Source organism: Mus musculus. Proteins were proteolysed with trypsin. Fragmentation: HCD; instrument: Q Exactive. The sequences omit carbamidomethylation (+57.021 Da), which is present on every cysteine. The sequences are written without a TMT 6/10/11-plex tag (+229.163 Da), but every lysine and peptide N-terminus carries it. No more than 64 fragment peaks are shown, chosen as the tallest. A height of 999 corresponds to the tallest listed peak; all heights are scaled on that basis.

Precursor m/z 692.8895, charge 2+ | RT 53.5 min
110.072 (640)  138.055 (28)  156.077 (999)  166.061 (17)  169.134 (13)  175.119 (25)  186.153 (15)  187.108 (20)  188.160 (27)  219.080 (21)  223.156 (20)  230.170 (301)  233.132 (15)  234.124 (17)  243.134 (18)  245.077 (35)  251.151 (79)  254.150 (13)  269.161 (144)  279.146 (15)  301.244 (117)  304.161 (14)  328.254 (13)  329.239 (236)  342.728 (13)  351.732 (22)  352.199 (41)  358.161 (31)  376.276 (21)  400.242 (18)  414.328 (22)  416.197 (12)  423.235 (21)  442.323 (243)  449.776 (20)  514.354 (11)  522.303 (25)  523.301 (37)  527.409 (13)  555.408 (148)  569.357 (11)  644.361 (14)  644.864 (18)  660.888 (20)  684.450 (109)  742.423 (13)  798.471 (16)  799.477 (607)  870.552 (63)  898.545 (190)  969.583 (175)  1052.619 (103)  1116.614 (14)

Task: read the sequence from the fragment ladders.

From precursor m/z 692.8895 and charge 2+, the neutral mass comes to 1383.764 Da.

Take water plus a proton (19.018) as the start and read the y series from the C-terminus:
y1 156.077: +137.059 = H
y2 269.161: +113.084 = L/I
y3 416.197: +147.036 = M(+15.99)
Subtract the last y ion from the whole peptide (MH+): 968.57 = a stretch that the mass alone does not identify

b series | from N-terminus | start H+ (1.007):
b1 329.239: +328.232 = V with the terminal +229.16
b2 442.323: +113.084 = L/I
b3 555.408: +113.085 = L/I
b4 684.450: +129.042 = E
b5 799.477: +115.027 = D
b6 898.545: +99.068 = V
b7 969.583: +71.038 = A
b8 1116.614: +147.031 = M(+15.99)
MH+ - H2O - last b ion: 250.15 = a gap consistent with H + L/I

Record: peptide VILEDVAM(ox)LH, matched; mass 1383.763 Da, calculated. Note that the steps do not separate L from I.

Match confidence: confident, 99%
Peak annotations:
m/z 110.072: H immonium
m/z 156.077: y1
m/z 219.080: int AM(ox)
m/z 230.170: tag ion
m/z 243.134: int LE
m/z 245.077: int ED
m/z 251.151: y2-H2O
m/z 269.161: y2
m/z 301.244: a1
m/z 329.239: b1
m/z 352.199: y3-CH4SO
m/z 358.161: int LED
m/z 414.328: a2
m/z 416.197: y3
m/z 423.235: y4-CH4SO
m/z 442.323: b2
m/z 522.303: y5-CH4SO
m/z 527.409: a3
m/z 555.408: b3
m/z 660.888: parent-CH4SO++
m/z 684.450: b4
m/z 799.477: b5
m/z 870.552: a6
m/z 898.545: b6
m/z 969.583: b7
m/z 1052.619: b8-CH4SO
m/z 1116.614: b8